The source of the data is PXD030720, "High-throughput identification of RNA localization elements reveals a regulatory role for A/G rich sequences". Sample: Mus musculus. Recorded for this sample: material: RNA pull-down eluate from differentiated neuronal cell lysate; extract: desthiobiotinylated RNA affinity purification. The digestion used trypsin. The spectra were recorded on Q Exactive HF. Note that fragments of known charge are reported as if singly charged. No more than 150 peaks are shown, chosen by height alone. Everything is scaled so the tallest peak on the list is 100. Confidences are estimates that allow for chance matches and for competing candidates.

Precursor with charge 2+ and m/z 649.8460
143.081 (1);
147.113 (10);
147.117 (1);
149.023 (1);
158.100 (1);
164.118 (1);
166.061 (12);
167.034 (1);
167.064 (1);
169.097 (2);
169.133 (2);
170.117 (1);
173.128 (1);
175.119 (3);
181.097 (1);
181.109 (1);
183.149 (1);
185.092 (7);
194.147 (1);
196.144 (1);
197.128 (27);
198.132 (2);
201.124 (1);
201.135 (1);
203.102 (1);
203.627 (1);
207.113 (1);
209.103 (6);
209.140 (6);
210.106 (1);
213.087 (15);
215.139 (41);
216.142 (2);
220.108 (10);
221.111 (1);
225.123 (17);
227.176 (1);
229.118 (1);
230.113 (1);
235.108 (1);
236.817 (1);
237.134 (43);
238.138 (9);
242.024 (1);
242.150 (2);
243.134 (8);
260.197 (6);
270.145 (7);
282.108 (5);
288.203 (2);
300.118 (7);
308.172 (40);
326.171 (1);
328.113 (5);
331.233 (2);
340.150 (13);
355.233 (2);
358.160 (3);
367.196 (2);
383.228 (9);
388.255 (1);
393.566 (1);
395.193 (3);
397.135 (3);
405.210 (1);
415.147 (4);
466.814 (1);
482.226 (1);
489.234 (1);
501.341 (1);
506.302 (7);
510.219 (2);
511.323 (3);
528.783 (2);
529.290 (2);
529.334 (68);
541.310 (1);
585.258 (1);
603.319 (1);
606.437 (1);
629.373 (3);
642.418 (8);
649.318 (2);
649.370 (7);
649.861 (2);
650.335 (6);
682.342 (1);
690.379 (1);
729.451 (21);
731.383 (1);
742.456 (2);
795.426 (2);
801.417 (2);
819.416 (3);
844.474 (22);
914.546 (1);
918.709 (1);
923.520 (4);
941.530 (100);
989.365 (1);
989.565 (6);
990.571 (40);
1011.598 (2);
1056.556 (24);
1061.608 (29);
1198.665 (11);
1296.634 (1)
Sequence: EIDPDSIPTAIK
ID confidence: 99%
Molecular formula: C57H95N13O21
Theoretical neutral mass: 1297.6765 Da
Precursor mass error: +0.7 ppm
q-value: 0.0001
From protein: Serine/Arginine-related protein 53 (Rsrc1, Q9DBU6)
Location: 282-293
Precursor neutral mass: 1297.677 Da
Fragment annotation:
y1 +K	147.113
y2 +I	260.197
y3 +A	331.233
y5 +PT	529.334
y6 +I	642.418
y7 +S	729.451
y8 +D	844.474
y9 +P	941.530
y10 +D	1056.556
y10++	528.783
b2 +EI	243.134
b3 +D	358.160
y5-H2O	511.323
y9-H2O	923.520
b2-H2O	225.123
b3-H2O	340.150
a2	215.139
int. SI-CO	173.128
int. DP-CO	185.092
int. SI	201.124
int. DP	213.087
int. ID	229.118
int. PTA	270.145
int. PDS-H2O	282.108
int. PDS	300.118
int. IDP	326.171
int. DPD	328.113
int. IPTA	383.228
int. DPDS	415.147
a2 13C	216.142